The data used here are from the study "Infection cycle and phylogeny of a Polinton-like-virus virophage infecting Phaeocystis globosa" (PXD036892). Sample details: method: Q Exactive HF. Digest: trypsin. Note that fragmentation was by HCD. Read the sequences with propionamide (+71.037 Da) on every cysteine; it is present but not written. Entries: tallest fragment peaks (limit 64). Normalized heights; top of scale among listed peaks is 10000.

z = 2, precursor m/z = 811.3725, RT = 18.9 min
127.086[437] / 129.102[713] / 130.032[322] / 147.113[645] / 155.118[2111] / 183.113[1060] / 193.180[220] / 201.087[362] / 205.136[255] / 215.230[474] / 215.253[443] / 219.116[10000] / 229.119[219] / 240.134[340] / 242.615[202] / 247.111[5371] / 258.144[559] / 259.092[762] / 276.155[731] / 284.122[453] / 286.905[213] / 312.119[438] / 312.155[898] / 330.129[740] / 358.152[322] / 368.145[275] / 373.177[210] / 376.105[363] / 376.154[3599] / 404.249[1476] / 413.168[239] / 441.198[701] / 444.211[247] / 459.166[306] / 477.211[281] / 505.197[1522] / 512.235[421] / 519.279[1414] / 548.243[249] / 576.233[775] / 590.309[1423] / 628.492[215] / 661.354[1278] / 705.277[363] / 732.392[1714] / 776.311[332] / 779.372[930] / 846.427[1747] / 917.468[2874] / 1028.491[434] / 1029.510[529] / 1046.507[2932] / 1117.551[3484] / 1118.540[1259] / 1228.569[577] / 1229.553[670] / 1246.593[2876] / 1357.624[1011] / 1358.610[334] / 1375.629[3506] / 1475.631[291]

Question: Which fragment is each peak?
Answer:
147.113	y1
276.155	y2
404.249	y3
519.279	y4
590.309	y5
661.354	y6
732.392	y7
846.427	y8
917.468	y9
1046.507	y10
1117.551	y11
1246.593	y12
1375.629	y13
247.111	b2
376.154	b3
505.197	b4
576.233	b5
705.277	b6
776.311	b7
1475.631	b14
129.102	y1-H2O
258.144	y2-H2O
1028.491	y10-H2O
1228.569	y12-H2O
1229.553	y12-NH3
1357.624	y13-H2O
1358.610	y13-NH3
183.113	b2-CH4SO
312.155	b3-CH4SO
441.198	b4-CH4SO
512.235	b5-CH4SO
219.116	a2
779.372	p-CH4SO^2
201.087	EA internal
229.119	VE internal
259.092	EE internal
312.119	EEA-H2O internal
330.129	EEA internal
444.211	ADKE internal

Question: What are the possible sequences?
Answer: M(+15.99)VEEAEANAAADKEK
Chance of being right: 0.99

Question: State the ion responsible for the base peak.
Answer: Assignment for m/z 219.116: a2, i.e. the first 2 residues (MV), charge 1+, minus CO.

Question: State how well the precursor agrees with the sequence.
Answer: Referenced to the computed m/z of 811.3723, the error is +0.2 ppm.

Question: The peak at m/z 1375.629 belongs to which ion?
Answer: Peak m/z 1375.629 -> y13: the last 13 residues (EEAEANAAADKEK), charge 1+.